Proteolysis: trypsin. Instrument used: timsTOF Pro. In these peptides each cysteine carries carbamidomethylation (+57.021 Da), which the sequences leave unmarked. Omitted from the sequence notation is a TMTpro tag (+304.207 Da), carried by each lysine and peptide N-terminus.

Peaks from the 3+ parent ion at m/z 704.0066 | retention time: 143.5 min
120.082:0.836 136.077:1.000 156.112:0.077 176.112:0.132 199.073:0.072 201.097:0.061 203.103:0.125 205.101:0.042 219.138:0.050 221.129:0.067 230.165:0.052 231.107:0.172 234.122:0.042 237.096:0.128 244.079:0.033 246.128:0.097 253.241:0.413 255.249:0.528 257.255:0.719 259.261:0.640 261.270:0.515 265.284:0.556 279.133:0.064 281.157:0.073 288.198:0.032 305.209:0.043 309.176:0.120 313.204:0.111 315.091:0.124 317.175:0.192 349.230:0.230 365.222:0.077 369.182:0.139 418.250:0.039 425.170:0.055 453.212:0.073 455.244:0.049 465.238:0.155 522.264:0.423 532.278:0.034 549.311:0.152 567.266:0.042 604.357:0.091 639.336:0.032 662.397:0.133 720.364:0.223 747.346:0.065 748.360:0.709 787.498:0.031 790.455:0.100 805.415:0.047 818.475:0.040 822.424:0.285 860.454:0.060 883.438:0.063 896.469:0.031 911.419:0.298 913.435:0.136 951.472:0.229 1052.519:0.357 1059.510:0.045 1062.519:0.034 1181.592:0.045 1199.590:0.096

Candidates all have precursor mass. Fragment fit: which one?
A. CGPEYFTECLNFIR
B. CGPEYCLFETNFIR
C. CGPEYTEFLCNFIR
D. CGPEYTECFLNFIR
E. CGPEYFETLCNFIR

Option A: CGPEYFTECLNFIR.

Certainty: confident, 99%
Peak annotations: 120.082 [F immonium], 136.077 [Y immonium], 288.198 [y2], 418.250 [y3-NH3], 465.238 [b1], 522.264 [b2], 532.278 [y4-NH3], 549.311 [y4], 662.397 [y5], 720.364 [a4], 748.360 [b4], 822.424 [y6], 911.419 [b5], 951.472 [y7], 1052.519 [y8], 1181.592 [y9-H2O], 1199.590 [y9]